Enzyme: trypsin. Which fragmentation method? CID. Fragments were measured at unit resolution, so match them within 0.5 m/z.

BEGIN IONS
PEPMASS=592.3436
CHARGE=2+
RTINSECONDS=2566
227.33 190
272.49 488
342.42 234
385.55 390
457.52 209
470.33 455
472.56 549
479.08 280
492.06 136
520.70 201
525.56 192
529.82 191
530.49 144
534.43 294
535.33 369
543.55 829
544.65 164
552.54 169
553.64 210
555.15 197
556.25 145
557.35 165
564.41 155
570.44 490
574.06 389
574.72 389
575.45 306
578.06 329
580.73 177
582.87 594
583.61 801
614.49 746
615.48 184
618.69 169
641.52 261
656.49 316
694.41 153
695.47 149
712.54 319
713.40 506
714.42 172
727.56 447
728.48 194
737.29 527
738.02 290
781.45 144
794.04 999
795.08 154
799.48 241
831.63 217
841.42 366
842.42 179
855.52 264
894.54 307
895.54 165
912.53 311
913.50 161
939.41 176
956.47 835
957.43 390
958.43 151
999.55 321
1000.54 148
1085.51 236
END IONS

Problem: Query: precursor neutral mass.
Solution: M = (m/z − 1.00728) × 2 = 1182.673 Da.

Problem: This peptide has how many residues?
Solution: The peptide has 12 residues.

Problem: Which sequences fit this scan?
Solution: ALGSQLAASLPR
Probability correct: 0.99

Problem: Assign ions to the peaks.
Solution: y2 272.49, y3 385.55, y4 472.56, y5 543.55, y6 614.49, y7 727.56, y8 855.52, y10 999.55, b5 457.52, b6 570.44, b7 641.52, b8 712.54, b9 799.48, b10 912.53, b6-H2O 552.54, b8-H2O 694.41, b9-H2O 781.45, precursor-H2O 2+ 583.61, y5 13C 544.65, y6 13C 615.48, y7 13C 728.48, b10 13C 913.50, y10 13C 1000.54

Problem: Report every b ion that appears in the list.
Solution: b5, b6, b7, b8, b9 and b10.

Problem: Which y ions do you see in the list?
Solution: y2, y3, y4, y5, y6, y7, y8 and y10.

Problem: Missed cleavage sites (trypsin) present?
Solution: None were missed.